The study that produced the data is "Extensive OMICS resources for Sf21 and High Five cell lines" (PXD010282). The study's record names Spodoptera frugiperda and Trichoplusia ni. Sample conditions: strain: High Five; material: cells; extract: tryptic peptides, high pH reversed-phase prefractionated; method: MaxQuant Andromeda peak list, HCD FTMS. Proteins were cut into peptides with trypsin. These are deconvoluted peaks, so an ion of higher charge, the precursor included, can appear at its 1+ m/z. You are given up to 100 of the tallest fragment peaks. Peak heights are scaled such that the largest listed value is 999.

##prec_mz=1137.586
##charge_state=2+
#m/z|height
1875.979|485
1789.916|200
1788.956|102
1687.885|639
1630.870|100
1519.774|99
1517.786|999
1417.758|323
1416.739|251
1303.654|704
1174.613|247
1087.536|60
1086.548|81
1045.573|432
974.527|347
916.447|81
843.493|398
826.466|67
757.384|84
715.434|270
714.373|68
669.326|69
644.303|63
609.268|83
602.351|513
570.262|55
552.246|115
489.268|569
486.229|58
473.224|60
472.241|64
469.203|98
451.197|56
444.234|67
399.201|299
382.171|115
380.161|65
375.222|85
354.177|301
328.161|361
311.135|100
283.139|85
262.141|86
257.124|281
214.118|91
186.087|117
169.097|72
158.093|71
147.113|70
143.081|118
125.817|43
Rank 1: AAANASTGLTLEEAMQILNLDK (near certain, 99%)
Formula: C96H164N26O35S; Calculated monoisotopic mass: 2273.1573 Da; Explained intensity: 81%; Bond coverage: 20 of 21; From protein: Mitochondrial import inner membrane translocase subunit tim16 (LOC113499311, A0A7E5W4E4); Position in protein: 48-69; Protein's organism: Trichoplusia ni; Observed mass: 2273.157 Da
Interpreted peaks:
143.081 → b2
147.113 → y1
158.093 → internal AN-CO
186.087 → internal AN
214.118 → b3
257.124 → internal AAN
262.141 → y2
311.135 → b4-NH3
328.161 → b4
375.222 → y3
382.171 → b5-NH3
399.201 → b5
469.203 → b6-NH3
472.241 → y4-NH3
473.224 → internal TLEE
486.229 → b6
489.268 → y4
602.351 → y5
644.303 → b8
715.434 → y6
757.384 → b9
826.466 → y7-NH3
843.493 → y7
974.527 → y8
1045.573 → y9
1174.613 → y10
1303.654 → y11
1416.739 → y12
1517.786 → y13
1630.870 → y14
1687.885 → y15
1788.956 → y16
1875.979 → y17